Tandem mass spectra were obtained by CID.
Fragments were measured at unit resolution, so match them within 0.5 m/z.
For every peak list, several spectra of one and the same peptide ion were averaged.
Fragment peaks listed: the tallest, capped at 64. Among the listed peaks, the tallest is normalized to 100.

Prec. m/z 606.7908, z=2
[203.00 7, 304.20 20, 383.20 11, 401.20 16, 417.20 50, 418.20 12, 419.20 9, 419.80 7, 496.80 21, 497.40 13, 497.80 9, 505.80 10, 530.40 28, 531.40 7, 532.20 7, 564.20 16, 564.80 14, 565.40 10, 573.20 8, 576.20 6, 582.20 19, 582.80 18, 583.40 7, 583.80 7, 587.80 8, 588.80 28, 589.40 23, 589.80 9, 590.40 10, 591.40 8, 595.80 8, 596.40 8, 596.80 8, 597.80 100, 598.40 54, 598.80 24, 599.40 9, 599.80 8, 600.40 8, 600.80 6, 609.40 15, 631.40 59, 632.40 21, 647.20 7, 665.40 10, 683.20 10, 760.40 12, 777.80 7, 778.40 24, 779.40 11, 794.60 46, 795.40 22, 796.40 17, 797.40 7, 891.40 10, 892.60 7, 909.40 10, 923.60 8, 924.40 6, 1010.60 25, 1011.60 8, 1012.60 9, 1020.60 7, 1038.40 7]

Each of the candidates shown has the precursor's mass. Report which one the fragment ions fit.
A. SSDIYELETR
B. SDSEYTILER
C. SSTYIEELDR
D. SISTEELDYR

B (SDSEYTILER). b and y ions matched to peaks: 3 for A, 15 for B, 3 for C and 4 for D.

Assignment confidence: almost certain, 99%
Assigned peaks: [(203.00, "b2"), (304.20, "y2"), (401.20, "b4-H2O"), (417.20, "y3"), (418.20, "y3 iso1"), (419.20, "b4"), (505.80, "y8++"), (530.40, "y4"), (531.40, "y4 iso1"), (564.20, "b5-H2O"), (582.20, "b5"), (597.80, "parent-H2O++"), (631.40, "y5"), (632.40, "y5 iso1"), (683.20, "b6"), (778.40, "b7-H2O"), (779.40, "b7-H2O iso1"), (794.60, "y6"), (795.40, "y6 iso1"), (891.40, "b8-H2O"), (892.60, "b8-H2O iso1"), (909.40, "b8"), (923.60, "y7"), (1010.60, "y8"), (1011.60, "y8 iso1"), (1020.60, "b9-H2O"), (1038.40, "b9")]